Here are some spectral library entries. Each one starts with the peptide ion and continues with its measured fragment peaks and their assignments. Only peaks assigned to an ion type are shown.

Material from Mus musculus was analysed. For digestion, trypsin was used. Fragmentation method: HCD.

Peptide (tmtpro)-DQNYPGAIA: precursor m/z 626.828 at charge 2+
136.076 50 immonium Y
155.081 27 PG internal
185.128 2 y2-H2O
203.139 11 y2
226.118 45 PGA internal
305.214 1 intact tag
318.145 2 YPG internal
339.202 11 PGAI internal
420.241 11 b1
428.250 16 y5
548.300 11 b2
634.348 5 a3
645.317 1 b3-NH3
662.342 80 b3
797.411 29 a4
807.396 3 b4-H2O
808.380 4 b4-NH3
825.405 100 b4
962.454 3 b6-NH3
979.480 12 b6
1022.523 9 a7
1033.491 3 b7-NH3
1050.517 38 b7
Match confidence: almost certain

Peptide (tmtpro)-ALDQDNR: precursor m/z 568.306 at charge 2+
158.092 3 y1-NH3
175.119 14 y1
244.092 2 DQ internal
271.151 1 y2-H2O
272.135 13 y2-NH3
289.162 100 y2
305.214 2 intact tag
348.257 2 a1
376.252 9 b1
404.188 1 y3
489.338 7 b2
514.236 2 y4-H2O
515.221 2 y4-NH3
532.247 39 y4
559.299 4 p-H2O²⁺
559.793 7 p-NH3²⁺
604.364 33 b3
647.274 2 y5
732.423 6 b4
760.358 5 y6
819.454 1 a5
830.427 1 b5-NH3
847.449 78 b5
961.496 3 b6
Match confidence: almost certain

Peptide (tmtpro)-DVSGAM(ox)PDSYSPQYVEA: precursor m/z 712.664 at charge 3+
136.076 77 immonium Y
185.092 4 SP internal
198.124 7 PQ-CO internal
201.087 67 y2-H2O
201.123 9 VE-CO internal
213.087 11 PD internal
219.097 8 y2
226.118 58 PQ internal
229.118 14 VE internal
235.144 12 YV-CO internal
263.139 6 YV internal
282.108 8 PDS-H2O internal
300.119 13 PDS internal
313.150 8 SPQ internal
318.166 5 y3
389.182 21 PQY internal
420.241 12 b1
476.214 6 YSPQ internal
488.251 7 PQYV internal
519.310 13 b2
550.214 13 PDSYS internal
606.340 14 b3
663.362 57 b4
706.340 5 y6
706.405 9 a5
734.400 97 b5
817.437 18 b6-CH4SO
863.428 4 b6-H2O
881.435 100 b6
1093.512 7 b8
1180.546 7 b9
1325.605 7 b10-H2O
1343.613 12 b10
1366.647 6 b11-CH4SO
1412.632 10 b11-H2O
1430.644 25 b11
Match confidence: almost certain

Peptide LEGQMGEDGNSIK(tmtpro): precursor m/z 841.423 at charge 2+
169.060 9 EG-H2O internal
186.087 23 GQ internal
187.071 6 EG internal
189.069 3 MG internal
215.139 22 a2
243.134 37 b2
297.119 14 EGQ-H2O internal
300.155 7 b3
305.214 5 intact tag
315.130 15 EGQ internal
317.127 4 GQM internal
318.111 6 MGE internal
400.219 3 a4
428.214 15 b4
433.138 6 MGED internal
446.170 5 EGQM internal
451.320 100 y1
559.254 5 b5
564.404 31 y2
627.819 5 y9²⁺
651.436 45 y3
682.843 3 y10-H2O²⁺
720.362 4 y11²⁺
765.482 15 y4
805.476 6 y5-NH3
822.500 48 y5
860.346 4 b8
919.515 4 y6-H2O
920.501 6 y6-NH3
937.527 48 y6
1048.561 4 y7-H2O
1066.570 16 y7
1105.581 10 y8-H2O
1106.564 7 y8-NH3
1123.590 72 y8
1236.620 6 y9-H2O
1237.606 4 y9-NH3
1254.633 35 y9
1439.712 5 y11
Match confidence: almost certain

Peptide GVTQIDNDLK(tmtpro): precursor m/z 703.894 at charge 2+
157.097 10 b2
201.123 4 VT internal
212.103 11 TQ-H2O internal
230.114 56 TQ internal
240.134 13 b3-H2O
258.145 12 b3
305.214 9 intact tag
343.197 6 TQI internal
368.192 14 b4-H2O
386.203 8 b4
451.320 94 y1
458.223 5 TQID internal
471.292 4 a5
482.260 9 b5-NH3
499.288 4 b5
564.404 64 y2
566.320 4 y7-H2O²⁺
679.431 29 y3
776.448 5 y4-NH3
793.473 44 y4
890.489 7 y5-H2O
891.474 12 y5-NH3
908.500 100 y5
1003.577 4 y6-H2O
1004.556 3 y6-NH3
1021.583 44 y6
1149.635 4 y7
Match confidence: almost certain